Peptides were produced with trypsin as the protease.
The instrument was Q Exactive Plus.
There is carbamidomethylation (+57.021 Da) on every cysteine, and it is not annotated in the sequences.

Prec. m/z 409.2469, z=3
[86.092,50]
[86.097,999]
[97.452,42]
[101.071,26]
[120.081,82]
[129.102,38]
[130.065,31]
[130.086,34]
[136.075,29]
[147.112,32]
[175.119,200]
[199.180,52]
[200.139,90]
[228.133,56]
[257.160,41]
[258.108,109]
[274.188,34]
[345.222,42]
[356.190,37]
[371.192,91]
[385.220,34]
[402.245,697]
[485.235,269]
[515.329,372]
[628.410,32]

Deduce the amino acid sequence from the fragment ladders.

Precursor neutral mass is 1224.719 Da (m/z 409.2469, charge state 3+).

y series, C-terminal end first, starting from the mass of water plus a proton (19.018):
y1 175.119: +156.101 = R
y2 274.188: +99.069 = V
y3 345.222: +71.034 = A
y4 402.245: +57.023 = G
y5 515.329: +113.084 = L/I
y6 628.410: +113.081 = L/I
From the final y ion to the whole peptide (MH+): 597.32 = a stretch that the mass alone does not identify

b ladder, read from the N-terminal end, beginning with a proton (1.007):
b2 228.133: +227.126 = maybe A + R, or L/I + N, or Q + V; order not shown
b3 356.190: +128.057 = Q
b4 485.235: +129.045 = E

b 485.235 plus y 628.410 differs from the neutral mass plus two protons by 113.09 = L/I

The steps fix {227.126}QELLLGAVR, where a mass stands for residues that they leave open. Read L as L or I.

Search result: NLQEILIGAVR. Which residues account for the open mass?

The gap of 227.126 is NL, calculated 227.127.
Its calculated mass is 1224.719 Da, and the precursor gives 1224.719.

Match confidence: firm
Interpreted peaks: Imm-L/I at 86.097, y4 at 402.245, y5 at 515.329, b4 at 485.235, y1 at 175.119, int QE at 258.108, int LQE at 371.192, a2 at 200.139, b2 at 228.133, y3 at 345.222, y2-NH3 at 257.160, b3 at 356.190, y4-NH3 at 385.220, y2 at 274.188, y6 at 628.410, Imm-Q at 101.071